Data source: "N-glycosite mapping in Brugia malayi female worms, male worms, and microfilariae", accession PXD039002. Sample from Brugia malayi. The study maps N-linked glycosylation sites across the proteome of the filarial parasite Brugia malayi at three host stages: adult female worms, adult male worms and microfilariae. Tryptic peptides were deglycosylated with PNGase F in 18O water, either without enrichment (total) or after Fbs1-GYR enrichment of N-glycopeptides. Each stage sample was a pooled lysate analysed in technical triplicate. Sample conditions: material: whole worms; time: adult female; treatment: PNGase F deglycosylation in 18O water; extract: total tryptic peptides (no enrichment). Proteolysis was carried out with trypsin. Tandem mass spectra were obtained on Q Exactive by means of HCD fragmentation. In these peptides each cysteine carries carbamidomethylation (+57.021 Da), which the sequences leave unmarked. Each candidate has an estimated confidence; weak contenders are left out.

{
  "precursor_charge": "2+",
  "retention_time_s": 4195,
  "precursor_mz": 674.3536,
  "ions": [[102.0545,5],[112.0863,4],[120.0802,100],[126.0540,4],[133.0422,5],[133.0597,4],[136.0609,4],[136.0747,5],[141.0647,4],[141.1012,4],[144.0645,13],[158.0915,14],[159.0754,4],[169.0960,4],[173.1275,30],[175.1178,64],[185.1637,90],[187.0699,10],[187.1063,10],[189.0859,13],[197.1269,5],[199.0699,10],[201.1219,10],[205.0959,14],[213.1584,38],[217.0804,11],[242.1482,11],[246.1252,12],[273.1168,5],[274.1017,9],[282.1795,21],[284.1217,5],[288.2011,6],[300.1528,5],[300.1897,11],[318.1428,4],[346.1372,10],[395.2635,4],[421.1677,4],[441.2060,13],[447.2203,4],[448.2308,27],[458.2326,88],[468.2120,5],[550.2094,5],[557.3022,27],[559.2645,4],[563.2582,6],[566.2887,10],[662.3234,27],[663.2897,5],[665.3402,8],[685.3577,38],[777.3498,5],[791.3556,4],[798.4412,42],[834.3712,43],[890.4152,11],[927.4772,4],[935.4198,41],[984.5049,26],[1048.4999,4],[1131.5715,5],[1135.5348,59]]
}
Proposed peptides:
  LVSLTGDVDCIR - 0.99
PTMs: only the fixed ones
Molecular formula: C56H98N16O20S
Calculated mass: 1346.6864 Da
Error: +4.6 ppm
Explained intensity: 51%
Bonds covered: 10 of 11
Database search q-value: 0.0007
From protein: KH domain containing protein (Bma-nova-1, A0A4E9FP06)
Organism: Brugia malayi
Precursor neutral mass: 1346.693 Da
Order not fixed by the main ion series: L1-V2
Fragment annotation: 112.0863 imm(R-NH3); 133.0422 imm(C(cam)); 141.0647 int TG-H2O; 158.0915 y1-NH3; 159.0754 int TG; 169.0960 int VS-H2O; 173.1275 int SL-CO; 175.1178 y1; 185.1637 a2; 187.1063 int VS; 201.1219 int SL; 213.1584 b2; 274.1017 int TGD; 282.1795 b3-H2O; 288.2011 y2; 300.1897 b3; 395.2635 b4-H2O; 448.2308 y3; 468.2120 y8^2; 559.2645 y10-H2O^2; 563.2582 y4; 662.3234 y5; 665.3402 precursor-H2O^2; 777.3498 y6; 834.3712 y7; 935.4198 y8; 1048.4999 y9; 1135.5348 y10
Probably mixed in: DTFGELQVPADR, 2+, precursor 674.33. Ions: 217.0804 b2; 421.1677 b4; 458.2326 y4; 550.2094 b5; 557.3022 y5; 663.2897 b6; 685.3577 y6; 791.3556 b7; 798.4412 y7; 890.4152 b8; 927.4772 y8; 984.5049 y9; 1131.5715 y10